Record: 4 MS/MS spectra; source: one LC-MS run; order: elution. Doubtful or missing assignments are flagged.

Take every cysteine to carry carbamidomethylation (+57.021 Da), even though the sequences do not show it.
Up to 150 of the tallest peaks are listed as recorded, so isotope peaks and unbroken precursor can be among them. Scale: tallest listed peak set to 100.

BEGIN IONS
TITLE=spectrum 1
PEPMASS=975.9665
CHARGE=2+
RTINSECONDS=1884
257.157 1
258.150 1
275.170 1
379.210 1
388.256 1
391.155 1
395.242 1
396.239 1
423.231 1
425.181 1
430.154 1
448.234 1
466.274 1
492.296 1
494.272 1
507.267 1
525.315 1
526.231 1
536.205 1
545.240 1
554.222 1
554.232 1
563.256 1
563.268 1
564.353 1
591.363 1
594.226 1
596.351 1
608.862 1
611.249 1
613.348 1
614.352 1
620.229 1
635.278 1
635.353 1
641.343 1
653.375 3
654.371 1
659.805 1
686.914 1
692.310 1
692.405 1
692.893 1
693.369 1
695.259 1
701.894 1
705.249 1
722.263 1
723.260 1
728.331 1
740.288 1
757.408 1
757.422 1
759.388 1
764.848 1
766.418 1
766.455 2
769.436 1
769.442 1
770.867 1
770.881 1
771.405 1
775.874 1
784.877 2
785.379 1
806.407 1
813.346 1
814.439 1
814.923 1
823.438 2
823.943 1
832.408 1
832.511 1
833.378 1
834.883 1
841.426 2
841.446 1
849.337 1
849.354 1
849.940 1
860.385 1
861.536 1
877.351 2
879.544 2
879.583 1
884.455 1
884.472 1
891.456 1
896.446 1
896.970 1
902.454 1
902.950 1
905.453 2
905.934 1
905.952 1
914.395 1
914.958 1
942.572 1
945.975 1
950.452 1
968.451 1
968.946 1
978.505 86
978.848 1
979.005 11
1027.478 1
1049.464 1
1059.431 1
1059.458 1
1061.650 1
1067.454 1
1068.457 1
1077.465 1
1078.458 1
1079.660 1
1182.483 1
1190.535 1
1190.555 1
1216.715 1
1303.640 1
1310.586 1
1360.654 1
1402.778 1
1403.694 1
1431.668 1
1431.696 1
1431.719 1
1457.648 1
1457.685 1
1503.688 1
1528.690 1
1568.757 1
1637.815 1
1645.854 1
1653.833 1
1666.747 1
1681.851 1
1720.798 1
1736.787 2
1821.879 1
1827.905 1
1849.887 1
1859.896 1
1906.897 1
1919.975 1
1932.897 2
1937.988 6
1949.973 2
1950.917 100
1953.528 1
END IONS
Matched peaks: 1950.917 = precursor; 1736.787 = y14; 494.272 = b5; 448.234 = y3; 833.378 = y13++; 641.343 = b6; 1182.483 = y9; 1067.454 = y8; 769.436 = b7; 1068.457 = y8 iso1; 1528.690 = y12; 1457.648 = y11; 1310.586 = y10; 1503.688 = b13; 563.268 = y4; 613.348 = a6; 692.310 = y5; 884.472 = b8; 860.385 = y14-NH3++; 764.848 = y12++; 614.352 = a6 iso1
Peptide call: TLAHAFKDNNFEDCIR, probability 0.90

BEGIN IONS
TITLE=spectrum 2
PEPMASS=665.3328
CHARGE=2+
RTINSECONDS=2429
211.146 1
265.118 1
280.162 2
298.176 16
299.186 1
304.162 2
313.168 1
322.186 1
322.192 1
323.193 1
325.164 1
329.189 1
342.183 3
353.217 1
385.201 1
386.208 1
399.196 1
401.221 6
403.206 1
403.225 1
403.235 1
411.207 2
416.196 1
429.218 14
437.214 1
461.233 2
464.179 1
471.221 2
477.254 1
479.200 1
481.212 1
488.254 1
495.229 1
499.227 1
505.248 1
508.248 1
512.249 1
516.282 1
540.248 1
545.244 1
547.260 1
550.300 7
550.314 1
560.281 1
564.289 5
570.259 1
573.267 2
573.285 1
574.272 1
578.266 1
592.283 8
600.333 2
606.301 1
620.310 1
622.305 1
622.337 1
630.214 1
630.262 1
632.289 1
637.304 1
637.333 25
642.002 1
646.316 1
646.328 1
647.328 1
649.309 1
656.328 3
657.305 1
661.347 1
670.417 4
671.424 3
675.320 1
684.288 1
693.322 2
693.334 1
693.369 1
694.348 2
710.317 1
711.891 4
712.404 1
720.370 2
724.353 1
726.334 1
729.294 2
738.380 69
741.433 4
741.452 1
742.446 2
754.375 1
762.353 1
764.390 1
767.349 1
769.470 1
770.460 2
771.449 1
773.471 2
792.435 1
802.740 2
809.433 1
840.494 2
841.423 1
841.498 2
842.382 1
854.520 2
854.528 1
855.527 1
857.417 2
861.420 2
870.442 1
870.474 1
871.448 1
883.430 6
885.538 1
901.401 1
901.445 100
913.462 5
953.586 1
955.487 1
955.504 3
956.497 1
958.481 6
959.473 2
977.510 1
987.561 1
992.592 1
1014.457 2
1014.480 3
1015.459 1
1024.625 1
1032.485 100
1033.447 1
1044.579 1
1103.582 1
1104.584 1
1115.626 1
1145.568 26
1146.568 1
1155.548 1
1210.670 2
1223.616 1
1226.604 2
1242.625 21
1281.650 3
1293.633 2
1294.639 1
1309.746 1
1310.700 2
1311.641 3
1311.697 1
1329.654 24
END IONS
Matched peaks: 1032.485 = y8; 901.445 = y7; 738.380 = y6; 1145.568 = y9; 637.333 = y5; 1329.654 = precursor; 1242.625 = y10; 298.176 = b3; 429.218 = b4; 592.283 = b5; 550.300 = y4; 401.221 = a4; 883.430 = y7-H2O; 564.289 = a5; 656.328 = precursor-H2O++; 342.183 = internal PIM; 1014.480 = y8-H2O; 411.207 = b4-H2O; 720.370 = y6-H2O; 304.162 = y2; 573.285 = y9++; 762.353 = b7-H2O; 505.248 = internal PIMY; 693.334 = b6; 606.301 = internal PIMYT; 1155.548 = b10; 675.320 = b6-H2O; 1146.568 = y9 iso1; 620.310 = y5-NH3; 403.235 = y3; 265.118 = internal YT; 211.146 = internal PI
Peptide call: SPIMYTSFVER, probability 0.99
Probable second peptide in the scan: VNAGFAIQNLGPK, 2+, precursor 664.87. Ions: 560.281 = b6; 840.494 = y8; 987.561 = y9; 1044.579 = y10; 1115.626 = y11

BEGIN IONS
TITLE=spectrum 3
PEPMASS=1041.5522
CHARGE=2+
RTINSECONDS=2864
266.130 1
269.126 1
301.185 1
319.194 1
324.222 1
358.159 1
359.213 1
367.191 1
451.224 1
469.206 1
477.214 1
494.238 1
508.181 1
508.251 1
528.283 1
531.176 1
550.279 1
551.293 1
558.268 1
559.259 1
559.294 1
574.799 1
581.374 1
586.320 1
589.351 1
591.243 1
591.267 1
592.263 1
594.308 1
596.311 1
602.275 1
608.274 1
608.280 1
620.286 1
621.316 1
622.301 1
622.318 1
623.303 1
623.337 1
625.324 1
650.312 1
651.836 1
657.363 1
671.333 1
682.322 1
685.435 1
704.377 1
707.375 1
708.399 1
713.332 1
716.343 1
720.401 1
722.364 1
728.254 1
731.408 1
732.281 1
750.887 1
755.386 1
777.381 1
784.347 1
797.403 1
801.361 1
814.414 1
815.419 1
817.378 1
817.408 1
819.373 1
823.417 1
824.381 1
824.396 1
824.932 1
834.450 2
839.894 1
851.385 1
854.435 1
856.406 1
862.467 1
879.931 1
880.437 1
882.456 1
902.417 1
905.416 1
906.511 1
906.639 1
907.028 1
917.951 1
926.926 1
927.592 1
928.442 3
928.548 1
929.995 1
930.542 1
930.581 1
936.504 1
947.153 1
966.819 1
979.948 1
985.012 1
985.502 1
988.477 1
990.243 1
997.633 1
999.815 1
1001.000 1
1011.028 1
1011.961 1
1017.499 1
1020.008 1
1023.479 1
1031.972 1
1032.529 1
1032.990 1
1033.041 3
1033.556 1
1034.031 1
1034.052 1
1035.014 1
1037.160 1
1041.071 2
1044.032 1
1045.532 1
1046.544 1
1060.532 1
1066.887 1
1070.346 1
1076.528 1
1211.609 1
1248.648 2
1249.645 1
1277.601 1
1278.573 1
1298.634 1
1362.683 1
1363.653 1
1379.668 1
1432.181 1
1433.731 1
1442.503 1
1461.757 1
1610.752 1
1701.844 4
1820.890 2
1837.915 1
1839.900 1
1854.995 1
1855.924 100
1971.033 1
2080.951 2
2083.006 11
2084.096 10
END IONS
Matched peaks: 1855.924 = y18; 1701.844 = y16; 1033.041 = precursor-NH3++; 1248.648 = y11; 834.450 = b9; 1837.915 = y18-H2O; 1249.645 = y11 iso1; 708.399 = y6; 494.238 = internal PGPGNA; 823.417 = y7; 319.194 = y3; 879.931 = y17++; 936.504 = y8; 720.401 = b8; 1433.731 = y13; 985.012 = y19++; 880.437 = y17++ iso1; 1362.683 = y12; 1046.544 = b11 iso1; 358.159 = internal LDE; 301.185 = y3-H2O; 1045.532 = b11; 269.126 = internal PGN
Peptide call: IIPGPGNANPNTLDEFIATK, probability 0.60

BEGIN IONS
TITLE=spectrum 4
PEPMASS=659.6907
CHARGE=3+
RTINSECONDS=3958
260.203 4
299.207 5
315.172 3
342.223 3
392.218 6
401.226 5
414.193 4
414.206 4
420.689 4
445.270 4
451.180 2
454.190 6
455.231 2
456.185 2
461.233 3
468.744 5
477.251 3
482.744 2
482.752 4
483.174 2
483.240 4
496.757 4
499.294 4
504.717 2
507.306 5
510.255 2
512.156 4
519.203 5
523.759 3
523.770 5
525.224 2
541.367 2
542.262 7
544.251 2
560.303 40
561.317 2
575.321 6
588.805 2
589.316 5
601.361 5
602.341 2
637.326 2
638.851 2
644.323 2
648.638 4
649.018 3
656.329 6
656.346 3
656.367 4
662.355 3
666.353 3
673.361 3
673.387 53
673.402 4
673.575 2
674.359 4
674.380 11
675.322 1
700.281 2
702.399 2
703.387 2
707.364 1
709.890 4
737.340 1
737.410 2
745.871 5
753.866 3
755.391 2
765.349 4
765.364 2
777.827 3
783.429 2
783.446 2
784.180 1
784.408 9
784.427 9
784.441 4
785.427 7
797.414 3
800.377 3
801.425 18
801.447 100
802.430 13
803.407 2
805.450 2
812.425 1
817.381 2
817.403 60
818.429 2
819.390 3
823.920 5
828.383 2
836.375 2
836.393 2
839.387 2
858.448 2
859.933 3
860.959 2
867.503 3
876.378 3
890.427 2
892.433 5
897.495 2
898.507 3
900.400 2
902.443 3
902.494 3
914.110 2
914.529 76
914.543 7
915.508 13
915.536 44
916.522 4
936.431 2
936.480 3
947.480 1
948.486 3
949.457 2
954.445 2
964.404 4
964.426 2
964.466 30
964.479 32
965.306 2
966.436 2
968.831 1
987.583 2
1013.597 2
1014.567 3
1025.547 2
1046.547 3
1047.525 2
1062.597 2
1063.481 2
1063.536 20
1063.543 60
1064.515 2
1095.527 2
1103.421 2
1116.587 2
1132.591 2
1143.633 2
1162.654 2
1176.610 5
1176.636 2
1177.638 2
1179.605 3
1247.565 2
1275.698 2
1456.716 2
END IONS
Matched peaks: 801.447 = y7; 914.529 = y8; 1063.543 = b10; 817.403 = b8; 673.387 = y6; 915.536 = y8 iso1; 560.303 = y5; 964.479 = b9; 784.427 = y7-NH3; 785.427 = y7-NH3 iso1; 392.218 = y7-H2O++; 823.920 = b15++; 507.306 = y9++; 299.207 = b3; 401.226 = y7++; 1176.610 = b11; 445.270 = y4; 656.367 = y6-NH3; 936.480 = a9; 523.759 = b10-NH3++; 800.377 = b8-NH3; 644.323 = b12-NH3++; 482.744 = b9++; 897.495 = y8-NH3; 1013.597 = y9; 451.180 = internal STDF; 1275.698 = y11; 1143.633 = y10-NH3; 783.429 = y7-H2O
Peptide call: KAVNTSTDFVIQLDNAIK, probability 0.99

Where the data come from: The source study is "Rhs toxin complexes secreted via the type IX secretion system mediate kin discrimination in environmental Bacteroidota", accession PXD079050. Species: Chryseobacterium nematophagum. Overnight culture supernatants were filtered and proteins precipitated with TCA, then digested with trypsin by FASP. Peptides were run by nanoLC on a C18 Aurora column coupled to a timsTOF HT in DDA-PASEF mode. Sample details: material: culture supernatant (secreted proteins); genotype: wild type; time: overnight culture; extract: TCA precipitation. The peptides result from digestion with trypsin. Acquisition was done on timsTOF HT.